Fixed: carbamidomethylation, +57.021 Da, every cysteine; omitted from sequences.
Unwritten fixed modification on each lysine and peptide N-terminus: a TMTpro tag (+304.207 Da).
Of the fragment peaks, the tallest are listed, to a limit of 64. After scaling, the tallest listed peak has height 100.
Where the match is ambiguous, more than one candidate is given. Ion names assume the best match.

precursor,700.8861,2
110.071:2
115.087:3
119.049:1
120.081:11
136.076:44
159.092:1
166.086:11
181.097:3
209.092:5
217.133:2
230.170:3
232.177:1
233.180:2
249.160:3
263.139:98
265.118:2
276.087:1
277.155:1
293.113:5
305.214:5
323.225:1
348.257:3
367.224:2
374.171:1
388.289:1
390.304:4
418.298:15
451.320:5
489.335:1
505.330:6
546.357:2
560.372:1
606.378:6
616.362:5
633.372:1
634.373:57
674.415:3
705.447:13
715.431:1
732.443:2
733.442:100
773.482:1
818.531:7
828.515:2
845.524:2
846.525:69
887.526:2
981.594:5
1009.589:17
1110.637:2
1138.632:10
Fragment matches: 733.44 b(4), 263.14 y(2), 846.53 b(5), 634.37 b(3), 136.08 imm Y, 1009.59 b(6), 418.30 b(1), 705.45 a(4), 120.08 imm F, 166.09 y(1), 1138.63 b(7), 818.53 a(5), 505.33 b(2), 606.38 a(3), 293.11 int(YE), 981.59 a(6), 616.36 b(3)-H2O, 305.21 tag ion, 390.30 a(1), 249.16 int(IY-CO), 265.12 int(YE-CO), 1110.64 a(7), 828.52 b(5)-H2O, 715.43 b(4)-H2O, 277.16 int(IY), 374.17 y(3)-H2O
Top candidate: LSEVIYEPF
Chance of being right: 99%
Modifications: only the fixed ones; Mass error: +1.2 ppm; Matched intensity: 91%; Organism: Rattus norvegicus; Observed mass: 1399.758 Da

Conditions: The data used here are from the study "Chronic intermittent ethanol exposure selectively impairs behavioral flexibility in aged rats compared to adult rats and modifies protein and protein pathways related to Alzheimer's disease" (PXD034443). This one is from Rattus norvegicus. Sample details: material: hippocampus; time: aged (70 weeks old at start); tmt mix: ethanol gavage and water gavage rats; fraction: 22. Proteins were cut into peptides with trypsin. Instrument of acquisition: Q Exactive HF.